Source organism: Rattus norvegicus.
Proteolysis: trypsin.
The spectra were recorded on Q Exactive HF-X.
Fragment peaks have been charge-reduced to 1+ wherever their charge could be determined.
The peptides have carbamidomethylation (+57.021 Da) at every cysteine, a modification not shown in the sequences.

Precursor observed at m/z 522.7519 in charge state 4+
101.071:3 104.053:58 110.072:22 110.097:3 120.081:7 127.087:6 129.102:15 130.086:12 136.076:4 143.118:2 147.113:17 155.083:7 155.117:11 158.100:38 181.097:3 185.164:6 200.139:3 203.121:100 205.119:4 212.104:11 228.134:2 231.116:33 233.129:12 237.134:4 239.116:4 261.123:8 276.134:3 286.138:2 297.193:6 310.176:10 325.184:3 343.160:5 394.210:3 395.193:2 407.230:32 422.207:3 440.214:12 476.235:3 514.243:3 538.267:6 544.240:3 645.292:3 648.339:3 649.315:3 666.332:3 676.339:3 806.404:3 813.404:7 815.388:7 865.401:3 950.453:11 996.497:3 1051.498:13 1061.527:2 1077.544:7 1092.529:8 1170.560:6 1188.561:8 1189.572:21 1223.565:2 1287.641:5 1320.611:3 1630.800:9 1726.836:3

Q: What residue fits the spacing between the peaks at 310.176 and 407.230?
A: Observed difference: 97.054. Matching residue: proline (P). Residue mass: 97.053.

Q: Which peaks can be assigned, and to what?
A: 101.071 = immonium Q; 104.053 = immonium M; 110.072 = immonium H; 120.081 = immonium F; 127.087 = PG-CO internal; 129.102 = y1-H2O; 130.086 = y1-NH3; 136.076 = immonium Y; 147.113 = y1; 155.083 = PG internal; 203.121 = a2; 212.104 = PGG internal; 228.134 = GGI internal; 231.116 = b2; 237.134 = VH internal; 239.116 = HT internal; 261.123 = y4-NH3(2+); 276.134 = FQ internal; 286.138 = GID internal; 310.176 = y2; 325.184 = PGGI internal; 343.160 = GGID internal; 407.230 = y3; 440.214 = PGGID internal; 514.243 = THFQ internal; 538.267 = y4; 666.332 = y5; 813.404 = y6; 815.388 = y14(2+); 950.453 = y7; 1051.498 = y8; 1170.560 = y9-H2O; 1188.561 = y9; 1287.641 = y10; 1726.836 = y15

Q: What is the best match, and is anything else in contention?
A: MVMPGGIDVHTHFQMPYK (confidence 99%)

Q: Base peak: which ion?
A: At m/z 203.121: a2, corresponding to the first 2 residues (MV), charge 1+, minus CO.

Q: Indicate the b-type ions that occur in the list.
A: b2.

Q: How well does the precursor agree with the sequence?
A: Theoretical m/z 522.7521; mass error -0.3 ppm.

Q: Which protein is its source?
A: Dihydropyrimidinase-related protein 3 (Dpysl3, Q62952), residues 64 to 81.